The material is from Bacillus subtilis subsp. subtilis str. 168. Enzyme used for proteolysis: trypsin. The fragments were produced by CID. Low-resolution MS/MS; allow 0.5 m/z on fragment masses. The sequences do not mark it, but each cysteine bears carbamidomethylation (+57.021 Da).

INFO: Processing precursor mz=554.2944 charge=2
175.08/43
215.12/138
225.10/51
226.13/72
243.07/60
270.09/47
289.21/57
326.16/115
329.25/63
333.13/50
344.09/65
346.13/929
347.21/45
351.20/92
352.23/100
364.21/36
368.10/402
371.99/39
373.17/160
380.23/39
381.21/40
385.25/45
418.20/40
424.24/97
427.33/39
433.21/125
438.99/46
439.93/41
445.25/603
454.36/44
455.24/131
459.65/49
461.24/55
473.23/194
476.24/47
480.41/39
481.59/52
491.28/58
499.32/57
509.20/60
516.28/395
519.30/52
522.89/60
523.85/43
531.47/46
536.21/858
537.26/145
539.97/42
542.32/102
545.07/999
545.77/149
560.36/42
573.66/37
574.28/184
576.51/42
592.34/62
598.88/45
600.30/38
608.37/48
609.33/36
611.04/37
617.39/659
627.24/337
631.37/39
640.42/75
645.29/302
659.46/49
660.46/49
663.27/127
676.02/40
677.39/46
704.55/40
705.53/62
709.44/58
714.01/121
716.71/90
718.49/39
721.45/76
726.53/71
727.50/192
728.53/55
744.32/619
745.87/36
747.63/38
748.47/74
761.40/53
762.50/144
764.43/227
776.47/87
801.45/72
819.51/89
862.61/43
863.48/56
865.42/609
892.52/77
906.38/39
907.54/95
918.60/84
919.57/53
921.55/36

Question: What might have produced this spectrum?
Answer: EITFTAVGNR [confident]

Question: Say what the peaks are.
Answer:
175.08  y1
215.12  a2
225.10  b2-H2O
243.07  b2
289.21  y2
326.16  b3-H2O
344.09  b3
346.13  y3
424.24  y8-H2O^2
433.21  y8^2
445.25  y4
473.23  b4-H2O
491.28  b4
516.28  y5
545.07  prec-H2O^2
574.28  b5-H2O
592.34  b5
600.30  y6-NH3
617.39  y6
645.29  b6-H2O
663.27  b6
744.32  b7-H2O
762.50  b7
764.43  y7
801.45  b8-H2O
819.51  b8
865.42  y8

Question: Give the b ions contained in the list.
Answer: b2, b3, b4, b5, b6, b7 and b8.

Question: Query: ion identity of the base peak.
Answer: Assignment for m/z 545.07: prec-H2O^2, i.e. the whole peptide after loss of water.

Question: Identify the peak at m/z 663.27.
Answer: m/z 663.27 is b6: the first 6 residues (EITFTA), charge 1+.